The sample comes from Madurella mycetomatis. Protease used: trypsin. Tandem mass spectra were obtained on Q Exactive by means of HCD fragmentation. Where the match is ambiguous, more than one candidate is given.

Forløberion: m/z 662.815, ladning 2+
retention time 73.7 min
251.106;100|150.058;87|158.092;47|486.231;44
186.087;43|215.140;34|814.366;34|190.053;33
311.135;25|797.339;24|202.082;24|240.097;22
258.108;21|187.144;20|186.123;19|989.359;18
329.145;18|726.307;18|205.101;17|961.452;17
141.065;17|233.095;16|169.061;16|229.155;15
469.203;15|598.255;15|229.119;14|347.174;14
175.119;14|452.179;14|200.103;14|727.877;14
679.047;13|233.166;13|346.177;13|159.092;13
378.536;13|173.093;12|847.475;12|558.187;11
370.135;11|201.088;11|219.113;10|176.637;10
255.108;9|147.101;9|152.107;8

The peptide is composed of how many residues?
12 residues long.

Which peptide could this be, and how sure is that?
NASNVEQAFLTM (firm)

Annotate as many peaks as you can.
- y1, 150.058
- a2, 158.092
- b2-NH3, 169.061
- b2, 186.087
- internal-LT-CO, 187.144
- internal-QA, 200.103
- internal-SN, 202.082
- internal-LT, 215.140
- internal-AF, 219.113
- internal-VE, 229.119
- y2-H2O, 233.095
- internal-EQ-H2O, 240.097
- y2, 251.106
- b3-H2O, 255.108
- internal-EQ, 258.108
- internal-EQA-H2O, 311.135
- internal-EQA, 329.145
- y3-H2O, 346.177
- internal-QAF, 347.174
- b4-NH3, 370.135
- b5-NH3, 469.203
- b5, 486.231
- b7-NH3, 726.307
- b8-NH3, 797.339
- b8, 814.366

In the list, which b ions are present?
b2, b5 and b8.

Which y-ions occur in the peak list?
y1 and y2.